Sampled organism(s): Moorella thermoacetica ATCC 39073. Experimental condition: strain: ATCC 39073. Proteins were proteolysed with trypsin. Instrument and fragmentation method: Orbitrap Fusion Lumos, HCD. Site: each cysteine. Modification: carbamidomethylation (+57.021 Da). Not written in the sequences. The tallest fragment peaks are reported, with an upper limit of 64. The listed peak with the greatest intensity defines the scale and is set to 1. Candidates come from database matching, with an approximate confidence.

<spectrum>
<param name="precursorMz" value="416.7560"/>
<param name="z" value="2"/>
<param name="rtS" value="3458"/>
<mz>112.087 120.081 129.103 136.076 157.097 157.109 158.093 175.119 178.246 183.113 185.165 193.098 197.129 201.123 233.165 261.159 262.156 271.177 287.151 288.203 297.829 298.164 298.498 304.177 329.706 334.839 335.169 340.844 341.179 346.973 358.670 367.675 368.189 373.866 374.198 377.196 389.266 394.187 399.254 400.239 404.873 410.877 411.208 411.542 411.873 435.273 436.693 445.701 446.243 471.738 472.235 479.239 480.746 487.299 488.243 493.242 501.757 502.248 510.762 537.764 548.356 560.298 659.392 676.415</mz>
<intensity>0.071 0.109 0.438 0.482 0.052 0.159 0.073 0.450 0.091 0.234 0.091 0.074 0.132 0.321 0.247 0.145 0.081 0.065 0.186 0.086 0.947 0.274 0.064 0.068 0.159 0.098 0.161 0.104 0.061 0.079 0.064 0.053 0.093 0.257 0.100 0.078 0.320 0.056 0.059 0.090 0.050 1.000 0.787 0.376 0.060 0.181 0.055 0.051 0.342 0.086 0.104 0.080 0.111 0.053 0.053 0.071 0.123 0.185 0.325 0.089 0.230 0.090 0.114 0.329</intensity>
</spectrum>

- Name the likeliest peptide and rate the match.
  GVQLFLR (99%)

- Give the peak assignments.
  112.087  immonium R-NH3
120.081  immonium F
129.103  a2
157.097  b2
157.109  y1-H2O
158.093  y1-NH3
175.119  y1
271.177  y2-NH3
288.203  y2
435.273  y3
548.356  y4
659.392  y5-NH3
676.415  y5

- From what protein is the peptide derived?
  Wadjet protein JetD C-terminal domain-containing protein (Moth_0491, Q2RL68), residues 311 to 317; number of other genes with the same peptide: 2.

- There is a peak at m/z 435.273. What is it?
  Peak at m/z 435.273, assigned y3: the last 3 residues (FLR), charge 1+.

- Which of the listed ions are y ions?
  y1, y2, y3, y4 and y5.